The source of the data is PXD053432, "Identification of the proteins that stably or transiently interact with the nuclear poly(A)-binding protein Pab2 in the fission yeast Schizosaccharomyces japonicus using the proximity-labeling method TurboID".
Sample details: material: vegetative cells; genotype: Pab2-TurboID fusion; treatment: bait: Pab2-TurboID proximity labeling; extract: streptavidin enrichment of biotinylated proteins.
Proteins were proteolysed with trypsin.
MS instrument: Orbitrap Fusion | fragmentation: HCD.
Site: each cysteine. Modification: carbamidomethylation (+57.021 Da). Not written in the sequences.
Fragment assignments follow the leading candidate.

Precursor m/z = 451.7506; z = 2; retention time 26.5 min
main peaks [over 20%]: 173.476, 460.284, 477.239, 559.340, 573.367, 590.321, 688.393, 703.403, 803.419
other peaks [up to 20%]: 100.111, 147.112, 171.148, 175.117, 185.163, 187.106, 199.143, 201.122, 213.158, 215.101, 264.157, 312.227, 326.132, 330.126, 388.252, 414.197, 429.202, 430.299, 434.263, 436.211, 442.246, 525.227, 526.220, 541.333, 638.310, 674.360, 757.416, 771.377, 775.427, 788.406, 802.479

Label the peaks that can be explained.
175.117 [y1] | 187.106 [a2] | 215.101 [b2] | 330.126 [b3] | 460.284 [y4] | 573.367 [y5] | 688.393 [y6] | 803.419 [y7]

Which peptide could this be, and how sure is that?
VDDITLAR
Confidence: 0.99

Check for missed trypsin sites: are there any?
Count: 0.

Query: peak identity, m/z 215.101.
You are looking at b2 at m/z 215.101, which corresponds to the first 2 residues (VD), charge 1+.

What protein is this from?
T-complex protein 1 subunit delta (cct4, B6K5Z6), residues 520 to 527.